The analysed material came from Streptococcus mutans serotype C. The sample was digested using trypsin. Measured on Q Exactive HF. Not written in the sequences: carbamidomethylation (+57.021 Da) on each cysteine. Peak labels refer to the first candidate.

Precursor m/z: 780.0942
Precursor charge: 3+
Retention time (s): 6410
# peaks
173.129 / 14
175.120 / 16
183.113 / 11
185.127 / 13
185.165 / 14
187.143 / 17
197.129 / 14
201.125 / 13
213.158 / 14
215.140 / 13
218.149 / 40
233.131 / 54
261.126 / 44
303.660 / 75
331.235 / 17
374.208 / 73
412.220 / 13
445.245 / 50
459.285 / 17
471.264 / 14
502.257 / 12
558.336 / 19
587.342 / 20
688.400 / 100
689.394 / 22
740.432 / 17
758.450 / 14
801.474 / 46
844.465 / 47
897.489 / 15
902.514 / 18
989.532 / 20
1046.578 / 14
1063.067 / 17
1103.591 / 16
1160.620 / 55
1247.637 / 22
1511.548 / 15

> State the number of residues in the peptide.
Residues: 23.

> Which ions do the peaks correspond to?
y2 +AK 218.149 | y3 +L 331.235 | y4 +Q 459.285 | y5 +Q 587.342 | y6 +T 688.400 | y7 +I 801.474 | y8 +T 902.514 | y10 +GS 1046.578 | y11 +G 1103.591 | y12 +G 1160.620 | y13 +S 1247.637 | b2 +M(ox)L 261.126 | b3 +L 374.208 | b4 +A 445.245 | b5 +I 558.336 | b7 +VT 758.450 | y2-NH3 201.125 | b2-CH4SO 197.129 | b7-H2O 740.432 | a2 233.131 | LA internal 185.127 | IV-CO internal 185.165 | TL-CO internal 187.143 | IV internal 213.158 | TL internal 215.140

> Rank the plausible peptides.
1) M(ox)LLAIVTLGYSGGGSTITQQLAK, 99%

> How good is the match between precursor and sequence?
The error is -0.3 ppm relative to the theoretical m/z of 780.0944.

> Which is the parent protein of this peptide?
Penicillin-binding protein PBP2A (pbp2a, A0AAX1K1Z5), residues 173 to 195.